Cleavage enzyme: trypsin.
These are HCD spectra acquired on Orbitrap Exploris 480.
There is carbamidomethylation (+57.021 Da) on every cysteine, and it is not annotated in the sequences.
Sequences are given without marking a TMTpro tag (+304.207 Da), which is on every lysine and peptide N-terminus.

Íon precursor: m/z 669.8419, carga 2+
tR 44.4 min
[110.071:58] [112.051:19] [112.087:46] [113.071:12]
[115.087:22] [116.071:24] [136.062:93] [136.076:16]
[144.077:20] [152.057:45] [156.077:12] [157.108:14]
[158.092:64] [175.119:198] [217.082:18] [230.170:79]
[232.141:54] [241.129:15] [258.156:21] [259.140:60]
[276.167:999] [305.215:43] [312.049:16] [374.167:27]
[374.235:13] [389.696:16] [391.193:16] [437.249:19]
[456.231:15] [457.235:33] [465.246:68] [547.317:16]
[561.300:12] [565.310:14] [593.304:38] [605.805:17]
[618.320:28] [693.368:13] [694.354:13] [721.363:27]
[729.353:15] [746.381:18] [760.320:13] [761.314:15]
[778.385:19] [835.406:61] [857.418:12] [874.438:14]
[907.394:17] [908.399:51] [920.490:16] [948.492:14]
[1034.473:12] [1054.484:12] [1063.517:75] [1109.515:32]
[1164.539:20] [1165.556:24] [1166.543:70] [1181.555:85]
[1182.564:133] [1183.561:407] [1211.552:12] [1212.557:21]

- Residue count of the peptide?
  Its length is 9 residues.

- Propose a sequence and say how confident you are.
  CQQGGIDTR (confidence 0.99)

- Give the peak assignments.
  175.119 y1 +R, 276.167 y2 +T, 391.193 y3 +D, 561.300 y5 +GI, 618.320 y6 +G, 746.381 y7 +Q, 874.438 y8 +Q, 465.246 b1 +C, 593.304 b2 +Q, 721.363 b3 +Q, 778.385 b4 +G, 835.406 b5 +G, 948.492 b6 +I, 1063.517 b7 +D, 157.108 y1-H2O, 158.092 y1-NH3, 258.156 y2-H2O, 259.140 y2-NH3, 374.167 y3-NH3, 729.353 y7-NH3, 857.418 y8-NH3, 437.249 a1, 565.310 a2, 693.368 a3, 920.490 a6, 217.082 internal-DT, 112.087 immonium R-NH3, 305.215 intact tag